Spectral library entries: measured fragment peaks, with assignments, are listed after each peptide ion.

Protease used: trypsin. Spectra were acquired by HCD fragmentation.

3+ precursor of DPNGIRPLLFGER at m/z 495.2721
120.080 ... 12 "imm. F"
123.852 ... 4
146.974 ... 5
147.112 ... 5
157.098 ... 9
175.117 ... 17 "y1"
178.259 ... 13
185.091 ... 29 "a2"
201.123 ... 7
213.085 ... 9 "b2"
233.172 ... 7
251.102 ... 13
254.630 ... 10 "y4^2+"
322.177 ... 7
338.180 ... 11
361.184 ... 20 "y3"
422.420 ... 7
435.275 ... 7
451.259 ... 17
451.777 ... 21
456.932 ... 14 "y12^3+"
457.261 ... 15
477.264 ... 21
477.926 ... 14
483.586 ... 11
483.929 ... 20
484.257 ... 13
508.251 ... 36 "y4"
509.248 ... 9
550.819 ... 7
551.321 ... 11
564.349 ... 21
565.367 ... 9
579.343 ... 55 "y10^2+"
621.335 ... 18 "y5"
627.858 ... 17 "y11-NH3^2+"
628.369 ... 14
633.290 ... 15
636.364 ... 100 "y11^2+"
641.848 ... 10
677.439 ... 14
805.486 ... 19
831.460 ... 15 "y7"
Est. probability: 99%